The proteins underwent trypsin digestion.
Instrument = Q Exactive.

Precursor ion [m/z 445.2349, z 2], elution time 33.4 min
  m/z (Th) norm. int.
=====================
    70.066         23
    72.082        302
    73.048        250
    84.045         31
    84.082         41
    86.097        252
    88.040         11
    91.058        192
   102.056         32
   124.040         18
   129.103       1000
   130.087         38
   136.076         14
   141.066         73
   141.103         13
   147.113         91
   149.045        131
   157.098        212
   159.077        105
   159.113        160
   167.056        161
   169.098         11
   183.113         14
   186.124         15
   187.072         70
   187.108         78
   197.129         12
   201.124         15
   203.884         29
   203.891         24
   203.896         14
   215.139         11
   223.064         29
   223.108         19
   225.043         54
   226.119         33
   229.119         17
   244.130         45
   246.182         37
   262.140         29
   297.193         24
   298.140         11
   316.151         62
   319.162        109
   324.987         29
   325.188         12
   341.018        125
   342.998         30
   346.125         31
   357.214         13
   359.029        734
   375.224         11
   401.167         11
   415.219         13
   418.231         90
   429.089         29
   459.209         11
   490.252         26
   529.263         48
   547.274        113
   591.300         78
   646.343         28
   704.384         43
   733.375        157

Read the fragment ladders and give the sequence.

Taking the precursor at m/z 445.2349 with its charge of 2+, we get a neutral mass of 888.455 Da.

y series | from C-terminus | start H2O + H+ (19.018):
y1 147.113: +128.095 = K
y2 262.140: +115.027 = D
y3 319.162: +57.022 = G
y4 418.231: +99.069 = V
y5 547.274: +129.043 = E
y6 646.343: +99.069 = V
y7 733.375: +87.032 = S
From the end of the y ladder to the whole peptide (MH+): 156.09 = a gap that could be R, or G + V

b series read N-terminus first; origin at a proton (1.007):
b? 157.098: +156.091 = a gap that could be R, or G + V
b? 244.130: +87.032 = S

So far the sequence reads <156.091>SVEVGDK, with masses in place of the unread parts.

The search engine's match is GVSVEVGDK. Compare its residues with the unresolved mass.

The gap of 156.091 is GV, calculated 156.090.
Its calculated mass is 888.455 Da, and the precursor gives 888.455.

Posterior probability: 99%
Assigned peaks:
147.11: y1+
262.14: y2+
319.16: y3+
418.23: y4+
547.27: y5+
646.34: y6+
733.38: y7+
157.10: b2+
244.13: b3+
130.09: y1-NH3+
529.26: y5-H2O+
226.12: b3-H2O+
325.19: b4-H2O+
129.10: a2+
159.11: internal-VS-CO
169.10: internal-VS-H2O
187.11: internal-VS
201.12: internal-VE-CO
229.12: internal-VE
298.14: internal-SVE-H2O
316.15: internal-SVE
401.17: internal-EVGD
415.22: internal-VSVE
72.08: imm. V
84.05: imm. E-H2O
84.08: imm. K-NH3
88.04: imm. D
102.06: imm. E